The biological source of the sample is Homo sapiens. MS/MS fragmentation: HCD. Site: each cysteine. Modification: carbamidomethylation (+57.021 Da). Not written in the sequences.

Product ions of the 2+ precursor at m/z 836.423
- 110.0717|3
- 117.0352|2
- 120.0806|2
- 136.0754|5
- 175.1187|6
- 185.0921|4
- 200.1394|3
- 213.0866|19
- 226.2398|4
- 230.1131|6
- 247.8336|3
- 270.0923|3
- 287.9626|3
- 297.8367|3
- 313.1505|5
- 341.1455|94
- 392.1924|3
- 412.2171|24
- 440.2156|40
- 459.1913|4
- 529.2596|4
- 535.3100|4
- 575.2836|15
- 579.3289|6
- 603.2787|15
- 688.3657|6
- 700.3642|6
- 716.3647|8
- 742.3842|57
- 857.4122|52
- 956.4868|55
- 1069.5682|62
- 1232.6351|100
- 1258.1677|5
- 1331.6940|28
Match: PDQVYLVDYGLAYR
Confidence: 0.99
Competing matches: none found
PTMs: none
Calculated mass: 1670.8304 Da
Intensity explained: 92%
Protein: Serine/threonine-protein kinase VRK1 (VRK1, Q99986)
Order not fixed by the main ion series: P1-D2, G10-Y13
Peak identities: 136.0754 is Imm-Y | 175.1187 is y1 | 185.0921 is a2 | 213.0866 is b2 | 313.1505 is a3 | 341.1455 is b3 | 392.1924 is y3-NH3 | 412.2171 is a4 | 440.2156 is b4 | 575.2836 is a5 | 579.3289 is y5 | 603.2787 is b5 | 688.3657 is a6 | 716.3647 is b6 | 742.3842 is y6 | 857.4122 is y7 | 956.4868 is y8 | 1069.5682 is y9 | 1232.6351 is y10 | 1331.6940 is y11